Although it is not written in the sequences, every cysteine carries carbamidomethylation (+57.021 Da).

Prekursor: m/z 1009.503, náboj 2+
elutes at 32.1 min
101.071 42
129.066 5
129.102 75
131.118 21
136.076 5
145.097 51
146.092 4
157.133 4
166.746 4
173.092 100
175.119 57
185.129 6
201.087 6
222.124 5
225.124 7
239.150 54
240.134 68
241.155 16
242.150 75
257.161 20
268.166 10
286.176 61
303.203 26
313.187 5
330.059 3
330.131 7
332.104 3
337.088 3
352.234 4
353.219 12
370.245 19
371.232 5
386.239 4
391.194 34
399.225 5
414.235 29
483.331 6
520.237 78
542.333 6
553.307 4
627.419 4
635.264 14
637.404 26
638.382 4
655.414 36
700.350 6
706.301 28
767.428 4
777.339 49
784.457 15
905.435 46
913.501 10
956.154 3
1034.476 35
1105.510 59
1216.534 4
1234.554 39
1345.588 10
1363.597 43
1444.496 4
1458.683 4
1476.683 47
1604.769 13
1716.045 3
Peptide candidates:
#1 TALQKLEEAEKAADESER (firm)
Modified residues: none | Share of listed intensity explained: 77% | Precursor neutral mass: 2016.991 Da
Peak annotations:
101.071 → imm(Q)
145.097 → a2
157.133 → internal-AL-CO
173.092 → b2
175.119 → y1
185.129 → internal-AL
201.087 → internal-EA
242.150 → internal-LQ
257.161 → internal-QK
268.166 → b3-H2O
286.176 → b3
313.187 → internal-ALQ
330.131 → internal-EEA
353.219 → internal-KLE-H2O
370.245 → internal-LQK
371.232 → internal-KLE
386.239 → a4
391.194 → y3
414.235 → b4
483.331 → internal-LQKL
520.237 → y4
542.333 → b5
627.419 → a6
635.264 → y5
637.404 → b6-H2O
638.382 → b6-NH3
655.414 → b6
706.301 → y6
767.428 → b7-NH3
777.339 → y7
784.457 → b7
905.435 → y8
913.501 → b8
1034.476 → y9
1105.510 → y10
1216.534 → y11-H2O
1234.554 → y11
1345.588 → y12-H2O
1363.597 → y12
1458.683 → y13-H2O
1476.683 → y13
1604.769 → y14

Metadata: The biological material was derived from Homo sapiens. Conditions of this sample: clinical group: histologically normal; time: adult; material: B cells; extract: basic reversed-phase peptide fractionation; method: basic reversed-phase fractionation, LTQ Orbitrap Velos; fraction: 15. Fragmentation was done with HCD.